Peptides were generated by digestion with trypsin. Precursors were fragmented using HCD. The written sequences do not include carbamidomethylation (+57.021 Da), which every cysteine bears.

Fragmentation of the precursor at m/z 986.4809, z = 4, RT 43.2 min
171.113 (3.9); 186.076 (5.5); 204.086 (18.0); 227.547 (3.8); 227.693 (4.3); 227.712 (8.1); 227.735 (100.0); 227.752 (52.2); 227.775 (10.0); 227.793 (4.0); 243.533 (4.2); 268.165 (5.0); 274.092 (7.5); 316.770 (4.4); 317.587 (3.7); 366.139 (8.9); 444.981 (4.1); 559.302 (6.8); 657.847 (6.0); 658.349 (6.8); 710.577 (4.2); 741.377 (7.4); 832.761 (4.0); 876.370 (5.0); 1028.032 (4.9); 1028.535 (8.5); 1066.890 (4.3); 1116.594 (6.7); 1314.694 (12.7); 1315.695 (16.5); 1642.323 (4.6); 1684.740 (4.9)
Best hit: SMTVAEEQPAGCGLSAGELPGLSASEVPTPVTFEEPVAK
Estimated probability: 60%
Precursor neutral mass: 3941.894 Da
Explained peaks: y10 1116.594 | y12 +PT 1314.694 | y12^2+ 657.847 | y20^2+ 1028.032 | b8 876.370 | y12^2+ isotope 658.349 | y20^2+ isotope 1028.535 | y12 isotope 1315.695